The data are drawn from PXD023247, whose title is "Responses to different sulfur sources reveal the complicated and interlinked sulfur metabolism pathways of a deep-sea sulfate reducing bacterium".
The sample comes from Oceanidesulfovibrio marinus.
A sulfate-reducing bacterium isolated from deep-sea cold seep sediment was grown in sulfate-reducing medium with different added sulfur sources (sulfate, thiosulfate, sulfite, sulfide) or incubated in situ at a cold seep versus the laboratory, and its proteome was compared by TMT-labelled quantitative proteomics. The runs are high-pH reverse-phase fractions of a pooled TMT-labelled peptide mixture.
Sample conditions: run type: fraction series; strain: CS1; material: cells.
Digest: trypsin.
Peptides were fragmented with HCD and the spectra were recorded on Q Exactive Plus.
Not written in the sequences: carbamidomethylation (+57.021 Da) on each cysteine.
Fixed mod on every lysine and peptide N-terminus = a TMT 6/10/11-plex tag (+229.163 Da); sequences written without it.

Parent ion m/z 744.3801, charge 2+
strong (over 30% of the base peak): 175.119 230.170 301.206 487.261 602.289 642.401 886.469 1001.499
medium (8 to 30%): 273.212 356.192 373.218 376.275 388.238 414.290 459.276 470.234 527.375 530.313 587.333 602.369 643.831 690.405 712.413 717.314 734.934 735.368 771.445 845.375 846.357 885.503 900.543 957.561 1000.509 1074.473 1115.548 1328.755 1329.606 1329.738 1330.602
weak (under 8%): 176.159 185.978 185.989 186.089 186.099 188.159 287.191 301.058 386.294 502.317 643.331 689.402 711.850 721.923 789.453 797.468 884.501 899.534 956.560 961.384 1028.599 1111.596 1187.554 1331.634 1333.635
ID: ALLDEN[+0.9840]DNPTR (0.99)
PTMs: deamidation on N6
Molecular formula: C59[13C]4H103N16[15N]O24
Precursor mass error: -0.7 ppm
Matched intensity: 62%
Cleavages seen: 9 of 10
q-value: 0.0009
Observed mass: 1486.746 Da
Order taken from the database: P9-T10
Peak labels: 487.261 y4 | 230.170 tag ion | 602.289 y5 | 642.401 b4 | 175.119 y1 | 1001.499 b7 | 886.469 b6 | 301.206 b1 | 414.290 b2 | 846.357 y7 | 356.192 y3-NH3 | 527.375 b3 | 771.445 b5 | 735.368 prec-H2O++ | 373.218 y3 | 1115.548 b8 | 273.212 a1 | 470.234 y4-NH3 | 717.314 y6 | 1074.473 y9 | 1187.554 y10 | 961.384 y8 | 386.294 a2